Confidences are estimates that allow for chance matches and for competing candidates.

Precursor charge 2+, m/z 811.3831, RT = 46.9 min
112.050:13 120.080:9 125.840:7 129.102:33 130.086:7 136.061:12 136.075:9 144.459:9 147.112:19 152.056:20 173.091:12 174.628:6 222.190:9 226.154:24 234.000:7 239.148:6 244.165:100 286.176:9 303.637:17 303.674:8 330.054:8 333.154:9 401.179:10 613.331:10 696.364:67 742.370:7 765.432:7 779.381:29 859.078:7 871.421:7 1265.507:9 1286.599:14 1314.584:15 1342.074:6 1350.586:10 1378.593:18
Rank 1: REDVLEEC[+57.0215]M[+15.9949]SLPK
ID confidence: 99%
Theoretical neutral mass: 1620.7487 Da
Cleavages seen: 7 of 12
Protein match: mRNA export factor GLE1 (GLE1, Q53GS7)
Precursor neutral mass: 1620.752 Da
Fragment matches: 129.102 y1-18 | 130.086 y1-17 | 147.112 y1 | 226.154 y2-18 | 244.165 y2 | 401.179 b3 | 613.331 b5 | 742.370 b6 | 779.381 p-64^2+ | 871.421 b7 | 1265.507 b10 | 1378.593 b11

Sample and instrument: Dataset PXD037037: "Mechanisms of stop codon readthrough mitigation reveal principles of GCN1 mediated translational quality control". Species in the dataset: Caenorhabditis elegans and Homo sapiens. The digest was prepared with trypsin. Instrument: Q Exactive HF, HCD.